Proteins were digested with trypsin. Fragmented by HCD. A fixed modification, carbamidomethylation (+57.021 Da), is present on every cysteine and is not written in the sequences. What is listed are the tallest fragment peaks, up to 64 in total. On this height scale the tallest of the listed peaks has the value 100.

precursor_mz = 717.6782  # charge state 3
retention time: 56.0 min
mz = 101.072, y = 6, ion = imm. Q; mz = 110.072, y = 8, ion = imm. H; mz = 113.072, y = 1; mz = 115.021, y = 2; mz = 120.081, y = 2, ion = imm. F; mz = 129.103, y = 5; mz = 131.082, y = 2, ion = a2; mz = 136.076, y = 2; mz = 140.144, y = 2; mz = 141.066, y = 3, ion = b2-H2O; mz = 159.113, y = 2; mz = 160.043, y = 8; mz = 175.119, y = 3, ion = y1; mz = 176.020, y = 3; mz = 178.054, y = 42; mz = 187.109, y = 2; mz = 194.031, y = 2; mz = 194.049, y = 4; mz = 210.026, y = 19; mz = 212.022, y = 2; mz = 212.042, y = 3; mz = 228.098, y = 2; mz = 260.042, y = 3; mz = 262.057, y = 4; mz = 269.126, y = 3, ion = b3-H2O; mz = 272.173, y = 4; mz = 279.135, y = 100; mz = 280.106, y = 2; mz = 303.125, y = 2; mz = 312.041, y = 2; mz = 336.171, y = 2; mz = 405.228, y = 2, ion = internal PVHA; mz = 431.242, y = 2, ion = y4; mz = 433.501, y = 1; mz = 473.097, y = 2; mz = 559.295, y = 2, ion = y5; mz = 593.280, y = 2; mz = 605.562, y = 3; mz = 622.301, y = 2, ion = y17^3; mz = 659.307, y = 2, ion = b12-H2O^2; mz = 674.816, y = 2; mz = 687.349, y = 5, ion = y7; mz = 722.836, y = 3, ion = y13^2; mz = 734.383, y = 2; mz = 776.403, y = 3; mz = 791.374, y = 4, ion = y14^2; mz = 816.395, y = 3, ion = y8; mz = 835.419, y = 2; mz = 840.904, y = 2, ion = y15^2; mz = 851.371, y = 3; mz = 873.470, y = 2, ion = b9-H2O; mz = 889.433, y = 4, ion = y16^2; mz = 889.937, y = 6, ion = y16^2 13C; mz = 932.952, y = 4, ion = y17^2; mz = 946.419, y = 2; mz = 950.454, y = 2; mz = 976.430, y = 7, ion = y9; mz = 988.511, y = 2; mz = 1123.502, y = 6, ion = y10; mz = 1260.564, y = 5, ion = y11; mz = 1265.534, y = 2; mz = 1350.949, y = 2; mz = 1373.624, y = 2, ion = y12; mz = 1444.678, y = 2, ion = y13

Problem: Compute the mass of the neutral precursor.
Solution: Take the m/z, subtract 1.00728, multiply what remains by 3, and you get 2150.013 Da.

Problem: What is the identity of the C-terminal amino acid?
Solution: Arginine [R].

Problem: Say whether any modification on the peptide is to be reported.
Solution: No modification to report.

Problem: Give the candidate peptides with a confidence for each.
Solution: GTQSPVHALHFCEGAQAQGR
ID confidence: confident, 99%